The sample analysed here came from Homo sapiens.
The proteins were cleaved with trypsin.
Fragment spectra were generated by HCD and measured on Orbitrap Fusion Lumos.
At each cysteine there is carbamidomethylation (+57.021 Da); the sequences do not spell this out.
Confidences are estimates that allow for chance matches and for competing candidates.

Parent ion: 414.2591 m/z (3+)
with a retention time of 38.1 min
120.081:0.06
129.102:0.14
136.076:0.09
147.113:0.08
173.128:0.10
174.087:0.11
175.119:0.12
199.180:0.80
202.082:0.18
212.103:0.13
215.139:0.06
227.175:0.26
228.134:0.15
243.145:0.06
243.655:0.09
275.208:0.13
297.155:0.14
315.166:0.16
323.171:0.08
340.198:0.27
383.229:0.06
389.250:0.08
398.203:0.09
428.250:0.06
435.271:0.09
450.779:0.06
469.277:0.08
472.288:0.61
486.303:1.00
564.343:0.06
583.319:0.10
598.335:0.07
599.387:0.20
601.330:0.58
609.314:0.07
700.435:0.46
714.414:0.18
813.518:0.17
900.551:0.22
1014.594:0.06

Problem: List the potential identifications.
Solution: {"ILNSLTLPNKK": "very strong, 99%"}

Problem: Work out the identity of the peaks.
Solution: 486.303 y4 | 199.180 a2 | 700.435 y6 | 340.198 internal PNK | 227.175 b2 | 900.551 y8 | 599.387 y5 | 202.082 internal NS | 813.518 y7 | 315.166 internal LNS | 228.134 internal LN | 129.102 y1-H2O | 297.155 internal LNS-H2O | 275.208 y2 | 212.103 internal PN | 174.087 internal NS-CO | 243.655 y4 2+ | 469.277 y4-NH3 | 147.113 y1 | 389.250 y3 | 215.139 internal LT | 1014.594 y9 | 450.779 y8 2+ | 428.250 b4 | 564.343 y10 2+ | 243.145 internal NK

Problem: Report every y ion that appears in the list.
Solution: y1, y2, y3, y4, y5, y6, y7, y8, y9 and y10.

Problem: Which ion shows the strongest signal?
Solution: The peak at m/z 486.303 is the ion y4, which here means the last 4 residues (PNKK), charge 1+.

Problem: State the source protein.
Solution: Rapamycin-insensitive companion of mTOR (RICTOR, Q6R327), residues 1098 to 1108.

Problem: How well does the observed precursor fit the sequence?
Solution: m/z calculated: 414.2590. Resulting error: +0.3 ppm.